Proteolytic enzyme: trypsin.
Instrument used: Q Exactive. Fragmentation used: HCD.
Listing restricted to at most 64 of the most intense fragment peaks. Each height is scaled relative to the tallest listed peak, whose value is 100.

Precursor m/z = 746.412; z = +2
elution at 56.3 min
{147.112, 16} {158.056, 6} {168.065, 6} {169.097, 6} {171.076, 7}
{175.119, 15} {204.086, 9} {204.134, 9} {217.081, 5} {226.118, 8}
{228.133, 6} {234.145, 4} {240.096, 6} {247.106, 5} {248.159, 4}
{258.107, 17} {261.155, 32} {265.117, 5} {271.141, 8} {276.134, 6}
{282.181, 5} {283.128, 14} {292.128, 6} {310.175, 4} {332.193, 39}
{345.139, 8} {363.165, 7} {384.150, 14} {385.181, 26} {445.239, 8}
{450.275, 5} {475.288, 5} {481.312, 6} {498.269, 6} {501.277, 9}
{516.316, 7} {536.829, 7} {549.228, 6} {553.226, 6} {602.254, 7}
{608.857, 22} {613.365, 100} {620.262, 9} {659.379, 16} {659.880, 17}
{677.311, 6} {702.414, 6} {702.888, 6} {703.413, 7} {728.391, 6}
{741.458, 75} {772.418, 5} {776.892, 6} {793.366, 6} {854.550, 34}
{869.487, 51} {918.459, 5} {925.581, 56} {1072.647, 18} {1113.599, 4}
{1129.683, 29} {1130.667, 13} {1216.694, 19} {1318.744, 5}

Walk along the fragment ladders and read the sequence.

Charge 2+ and m/z 746.412 put the neutral mass of the precursor at 1490.809 Da.

y fragments, read from the C-terminus, starting with one water and one proton (19.018):
y1 147.112: +128.094 = K
y2 204.134: +57.022 = G
y3 261.155: +57.021 = G
y4 332.193: +71.038 = A
y6 516.316: +184.123 = possibly A + L/I (order not shown)
y7 613.365: +97.049 = P
y8 741.458: +128.093 = K
y9 854.550: +113.092 = L/I
y10 925.581: +71.031 = A
y11 1072.647: +147.066 = F
y12 1129.683: +57.036 = G
Mass difference, last y ion to MH+: 362.13 = residues left unassigned

Result: [gap 362.13]GFALKP[gap 184.123]AGGK, incomplete where a mass is shown. Any L could be I.

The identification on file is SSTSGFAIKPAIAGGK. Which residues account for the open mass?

The gap of 362.13 is SSTS, calculated 362.144.
The gap of 184.123 is AI, calculated 184.121.
Total: 1490.809 Da calculated, 1490.809 Da from the precursor.

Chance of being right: 99%
Fragment matches: 147.112 = y1; 169.097 = int. PA; 204.134 = y2; 258.107 = b3-H2O; 261.155 = y3; 276.134 = int. GFA; 282.181 = int. PAI; 292.128 = int. SGF; 332.193 = y4; 345.139 = b4-H2O; 363.165 = int. SGFA; 516.316 = y6; 536.829 = y11++; 549.228 = b6-H2O; 608.857 = y13++; 613.365 = y7; 620.262 = b7-H2O; 659.379 = y14++; 659.880 = y14++ isotope; 702.888 = y15++; 741.458 = y8; 854.550 = y9; 925.581 = y10; 1072.647 = y11; 1129.683 = y12; 1216.694 = y13